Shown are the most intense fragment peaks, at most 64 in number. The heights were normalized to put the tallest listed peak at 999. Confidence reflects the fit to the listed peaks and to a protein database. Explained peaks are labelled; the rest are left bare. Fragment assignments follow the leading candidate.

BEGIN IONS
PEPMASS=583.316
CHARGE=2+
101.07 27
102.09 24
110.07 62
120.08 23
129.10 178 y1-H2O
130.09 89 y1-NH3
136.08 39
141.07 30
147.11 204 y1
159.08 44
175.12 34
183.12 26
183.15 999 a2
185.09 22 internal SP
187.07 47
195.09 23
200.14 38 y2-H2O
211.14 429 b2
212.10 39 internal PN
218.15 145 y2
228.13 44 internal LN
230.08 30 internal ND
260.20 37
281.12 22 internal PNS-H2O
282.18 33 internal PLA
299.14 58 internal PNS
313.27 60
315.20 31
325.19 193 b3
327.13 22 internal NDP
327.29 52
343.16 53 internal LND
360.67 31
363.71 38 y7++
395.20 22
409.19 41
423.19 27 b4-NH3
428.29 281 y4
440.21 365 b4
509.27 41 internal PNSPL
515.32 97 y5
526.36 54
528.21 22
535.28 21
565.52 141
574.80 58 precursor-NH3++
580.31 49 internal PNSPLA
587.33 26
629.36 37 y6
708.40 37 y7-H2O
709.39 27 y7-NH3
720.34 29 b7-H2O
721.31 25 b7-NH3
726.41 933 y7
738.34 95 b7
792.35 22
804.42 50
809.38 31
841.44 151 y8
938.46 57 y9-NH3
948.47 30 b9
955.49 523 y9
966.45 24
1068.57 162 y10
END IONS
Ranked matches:
1) PLNDPNSPLAK, probability 99%
Modified residues: none
Elemental formula: C51H84N14O17
Cleavages seen: 9 of 10
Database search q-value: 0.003
Protein: Peptidoglycan-associated lipoprotein (pal, A0AAW9D4J5)
Location: 52-62
Protein's organism: Burkholderia thailandensis
Order taken from the database: P8-L9

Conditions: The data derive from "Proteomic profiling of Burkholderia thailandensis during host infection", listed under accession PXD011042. Species in the dataset: Homo sapiens and Burkholderia thailandensis. Digestion: trypsin. Run on Q Exactive.